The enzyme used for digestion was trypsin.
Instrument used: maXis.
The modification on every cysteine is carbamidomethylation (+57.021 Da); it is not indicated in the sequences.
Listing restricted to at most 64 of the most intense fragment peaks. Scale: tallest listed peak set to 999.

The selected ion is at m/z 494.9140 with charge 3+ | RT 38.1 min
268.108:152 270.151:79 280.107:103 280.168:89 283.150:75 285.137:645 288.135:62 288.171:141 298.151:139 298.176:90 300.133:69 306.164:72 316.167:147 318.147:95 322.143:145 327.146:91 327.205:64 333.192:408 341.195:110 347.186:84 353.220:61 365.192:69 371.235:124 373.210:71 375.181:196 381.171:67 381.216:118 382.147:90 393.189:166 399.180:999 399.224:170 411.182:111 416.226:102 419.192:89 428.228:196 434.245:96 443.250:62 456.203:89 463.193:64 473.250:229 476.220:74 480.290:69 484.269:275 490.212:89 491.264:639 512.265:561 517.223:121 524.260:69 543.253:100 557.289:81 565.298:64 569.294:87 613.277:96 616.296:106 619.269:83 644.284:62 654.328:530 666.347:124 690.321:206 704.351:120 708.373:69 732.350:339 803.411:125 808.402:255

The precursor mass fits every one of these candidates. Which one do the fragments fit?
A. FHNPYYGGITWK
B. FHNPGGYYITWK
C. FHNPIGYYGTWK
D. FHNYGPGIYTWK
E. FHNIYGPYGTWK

The answer is FHNIYGPYGTWK, option E. How many b and y ions match? 4 for A, 4 for B, 7 for C, 5 for D and 9 for E.

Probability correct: 0.99
Ion assignments: 333.192 = y2 | 434.245 = y3 | 491.264 = y4 | 654.328 = y5 | 808.402 = y7 | 285.137 = b2 | 399.180 = b3 | 512.265 = b4 | 732.350 = b6 | 316.167 = y2-NH3 | 473.250 = y4-H2O | 381.171 = b3-H2O | 484.269 = a4 | 704.351 = a6 | 288.135 = int(TW) | 318.147 = int(YGP) | 322.143 = int(YGT) | 419.192 = int(PYGT)